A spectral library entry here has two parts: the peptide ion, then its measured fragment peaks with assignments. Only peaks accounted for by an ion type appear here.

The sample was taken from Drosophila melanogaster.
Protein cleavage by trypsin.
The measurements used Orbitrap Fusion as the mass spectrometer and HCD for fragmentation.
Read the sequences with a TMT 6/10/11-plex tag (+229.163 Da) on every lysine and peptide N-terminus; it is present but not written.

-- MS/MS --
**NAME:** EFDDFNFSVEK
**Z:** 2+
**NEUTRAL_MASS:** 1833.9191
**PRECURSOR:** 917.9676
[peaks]
120.0808=67 [F immonium]
230.1701=999 [cleaved tag]
262.1185=39 [internal FN]
331.2177=240 [a1]
359.2126=429 [b1]
376.2755=490 [y1]
378.1293=48 [internal FDD]
478.2855=79 [a2]
487.3074=43 [y2-H2O]
505.3181=343 [y2]
506.2811=137 [b2]
604.3867=178 [y3]
621.3079=528 [b3]
691.4187=298 [y4]
718.3246=28 [b4-H2O]
736.3350=863 [b4]
838.4875=186 [y5]
855.4089=69 [a5]
883.4036=186 [b5]
908.9616=60 [precursor-H2O 2+]
909.4589=92 [precursor-NH3 2+]
935.4977=26 [y6-NH3]
952.5300=142 [y6]
969.4514=85 [a6]
997.4464=357 [b6]
1099.5980=209 [y7]
1116.5190=112 [a7]
1144.5148=166 [b7]
1203.5510=42 [a8]
1213.5361=93 [b8-H2O]
1214.6246=127 [y8]
1231.5466=159 [b8]
1302.6195=30 [a9]
1312.6051=58 [b9-H2O]
1329.6526=46 [y9]
1330.6085=59 [b9]
1459.6547=70 [b10]
1476.7203=64 [y10]
Posterior probability: 99%

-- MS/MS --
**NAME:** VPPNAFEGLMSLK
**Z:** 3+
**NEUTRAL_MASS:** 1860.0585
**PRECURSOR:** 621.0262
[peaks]
120.0808=602 [F immonium]
173.1284=52 [internal SL-CO]
187.0713=30 [internal EG]
201.1232=30 [internal SL]
230.1700=449 [cleaved tag]
249.1229=30 [internal FE-CO]
277.1180=141 [internal FE]
301.2432=81 [a1]
309.1553=93 [internal PPN]
329.2382=459 [b1]
334.1392=138 [internal FEG]
376.2752=805 [y1]
380.1924=129 [internal PPNA]
426.2906=55 [b2]
489.3592=412 [y2]
523.3432=38 [b3]
527.2612=52 [internal PPNAF]
558.3809=35 [y3-H2O]
576.3913=862 [y3]
637.3864=446 [b4]
656.3033=46 [internal PPNAFE]
680.4288=95 [a5]
689.4212=43 [y4-H2O]
707.4319=513 [y4]
708.4244=999 [b5]
820.5174=47 [y5]
827.4991=30 [a6]
855.4921=100 [b6]
877.5375=156 [y6]
984.5343=61 [b7]
1006.5804=52 [y7]
1041.5557=246 [b8]
1154.6415=35 [b9]
1155.6440=38 [b9 iso1]
Posterior probability: 99%

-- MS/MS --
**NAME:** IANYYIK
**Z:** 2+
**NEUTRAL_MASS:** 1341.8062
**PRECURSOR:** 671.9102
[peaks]
136.0757=68 [Y immonium]
186.0872=26 [internal AN]
230.1700=999 [cleaved tag]
315.2590=290 [a1]
343.2539=332 [b1]
349.1504=49 [internal ANY]
376.2754=537 [y1]
386.2961=35 [a2]
414.2910=178 [b2]
441.1767=20 [internal NYY]
489.3595=207 [y2]
500.3389=36 [a3]
512.2141=24 [internal ANYY]
528.3341=227 [b3]
652.4230=212 [y3]
663.4008=184 [precursor-NH3 2+]
691.3974=241 [b4]
815.4867=117 [y4]
826.4664=71 [a5]
854.4609=249 [b5]
912.5015=21 [y5-NH3]
929.5298=129 [y5]
939.5502=27 [a6]
967.5451=117 [b6]
1000.5664=270 [y6]
Posterior probability: 99%

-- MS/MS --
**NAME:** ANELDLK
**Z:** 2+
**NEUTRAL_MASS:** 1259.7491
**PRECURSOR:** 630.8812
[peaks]
230.1702=882 [cleaved tag]
244.0928=39 [internal NE]
273.2124=174 [a1]
301.2072=249 [b1]
357.1769=16 [internal NEL]
376.2757=369 [y1]
387.2552=43 [a2]
415.2503=165 [b2]
472.2036=22 [internal NELD]
489.3598=878 [y2]
516.2981=187 [a3]
544.2931=402 [b3]
587.3585=14 [y3-NH3]
604.3870=236 [y3]
621.8774=50 [precursor-H2O 2+]
622.3691=127 [precursor-NH3 2+]
657.3772=190 [b4]
717.4712=189 [y4]
754.3941=19 [b5-H2O]
755.3770=37 [b5-NH3]
772.4044=999 [b5]
828.5031=22 [y5-H2O]
846.5141=90 [y5]
857.4957=31 [a6]
885.4885=161 [b6]
943.5303=35 [y6-NH3]
960.5570=176 [y6]
Posterior probability: 99%

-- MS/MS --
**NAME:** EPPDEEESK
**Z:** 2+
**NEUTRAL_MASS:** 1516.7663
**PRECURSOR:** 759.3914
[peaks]
213.0869=78 [internal PD]
230.1700=986 [cleaved tag]
310.1394=75 [internal PPD]
331.2175=695 [a1]
342.1293=59 [internal PDE]
359.2124=999 [b1]
376.2753=201 [y1]
439.1819=66 [internal PPDE]
456.2652=132 [b2]
463.3074=327 [y2]
471.1718=50 [internal PDEE]
531.7609=131 [y7 2+]
568.2245=74 [internal PPDEE]
574.3397=31 [y3-H2O]
580.2872=524 [y8 2+]
580.7888=632 [y8 2+ iso1]
592.3500=230 [y3]
600.2147=25 [internal PDEEE]
668.3449=197 [b4]
697.2672=92 [internal PPDEEE]
703.3817=25 [y4-H2O]
721.3926=165 [y4]
750.3795=26 [precursor-H2O 2+]
750.8860=46 [precursor-H2O 2+ iso1]
797.3875=40 [b5]
832.4244=52 [y5-H2O]
850.4354=295 [y5]
926.4303=33 [b6]
965.4621=169 [y6]
1055.4722=30 [b7]
1056.4752=33 [b7 iso1]
1062.5148=271 [y7]
1141.5562=53 [y8-H2O]
1159.5670=654 [y8]
1160.5704=677 [y8 iso1]
Posterior probability: 99%